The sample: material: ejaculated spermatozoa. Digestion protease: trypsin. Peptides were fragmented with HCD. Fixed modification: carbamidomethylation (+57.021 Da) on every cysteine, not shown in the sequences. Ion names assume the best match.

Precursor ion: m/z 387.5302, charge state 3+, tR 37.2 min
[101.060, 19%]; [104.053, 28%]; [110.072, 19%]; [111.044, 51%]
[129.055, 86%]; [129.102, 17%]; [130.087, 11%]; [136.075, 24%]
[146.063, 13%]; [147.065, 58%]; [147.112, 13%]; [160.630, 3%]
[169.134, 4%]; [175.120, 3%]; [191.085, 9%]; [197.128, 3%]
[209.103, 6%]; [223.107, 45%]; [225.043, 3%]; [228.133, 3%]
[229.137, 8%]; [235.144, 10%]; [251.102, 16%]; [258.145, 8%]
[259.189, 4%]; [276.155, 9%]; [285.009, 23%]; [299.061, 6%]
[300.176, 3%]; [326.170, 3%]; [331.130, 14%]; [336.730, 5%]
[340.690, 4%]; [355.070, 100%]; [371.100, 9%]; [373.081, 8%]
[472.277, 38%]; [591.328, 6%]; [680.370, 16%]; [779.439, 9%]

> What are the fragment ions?
* 104.05 = imm(M)
* 110.07 = imm(H)
* 129.10 = y1-H2O
* 130.09 = y1-NH3
* 136.08 = imm(Y)
* 147.11 = y1
* 191.09 = a2
* 258.15 = y2-H2O
* 276.16 = y2
* 326.17 = PVE internal
* 340.69 = y6²⁺
* 472.28 = y4
* 591.33 = y5-H2O
* 680.37 = y6
* 779.44 = y7

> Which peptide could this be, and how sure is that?
MSYVAHPVEK
Chance of being right: 99%

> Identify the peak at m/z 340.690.
That's y6²⁺ at m/z 340.690, in other words the last 6 residues (AHPVEK), charge 2+.

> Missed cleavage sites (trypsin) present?
No missed cleavages.

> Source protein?
Stabilizer of axonemal microtubules 1 (SAXO1, Q8IYX7), residues 209 to 218.